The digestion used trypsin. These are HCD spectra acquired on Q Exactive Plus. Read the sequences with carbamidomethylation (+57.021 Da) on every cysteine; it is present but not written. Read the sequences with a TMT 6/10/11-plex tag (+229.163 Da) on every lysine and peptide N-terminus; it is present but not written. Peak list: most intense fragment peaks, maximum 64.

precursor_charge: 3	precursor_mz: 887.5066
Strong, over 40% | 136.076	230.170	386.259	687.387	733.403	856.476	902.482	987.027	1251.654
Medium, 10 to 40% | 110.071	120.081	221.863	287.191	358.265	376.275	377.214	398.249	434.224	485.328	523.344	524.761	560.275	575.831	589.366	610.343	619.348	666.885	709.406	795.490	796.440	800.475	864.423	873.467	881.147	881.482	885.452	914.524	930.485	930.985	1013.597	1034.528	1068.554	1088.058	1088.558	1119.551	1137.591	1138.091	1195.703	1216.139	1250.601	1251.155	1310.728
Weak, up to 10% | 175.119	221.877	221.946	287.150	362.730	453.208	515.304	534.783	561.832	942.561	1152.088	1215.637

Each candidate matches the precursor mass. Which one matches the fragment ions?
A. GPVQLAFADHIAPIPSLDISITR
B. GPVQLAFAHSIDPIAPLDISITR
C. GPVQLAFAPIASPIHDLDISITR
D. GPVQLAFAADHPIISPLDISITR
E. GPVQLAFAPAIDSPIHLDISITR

GPVQLAFAHSIDPIAPLDISITR, listed as B. Matched b and y ions per candidate: 6 for A, 12 for B, 6 for C, 7 for D and 6 for E.

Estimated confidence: 95%
Fragment annotation: imm H (110.071) | imm F (120.081) | y1 (175.119) | tag ion (230.170) | b1 (287.191) | internal HSID (453.208) | b9^2 (575.831) | y5 (589.366) | b10-H2O^2 (610.343) | b10^2 (619.348) | b11-H2O^2 (666.885) | b12^2 (733.403) | b6 (795.490) | y8 (914.524) | b7 (942.561) | b8 (1013.597) | y11 (1195.703) | y12 (1310.728)
Likely interfering peptide: GVVSDIGGFGGLFRPDFGEFK/3 at m/z 887.15, with y1 (376.275) | b2 (386.259) | b3 (485.328) | y2 (523.344) | b5 (687.387) | y4 (709.406) | b6 (800.475) | y5 (856.476) | y7 (1068.554)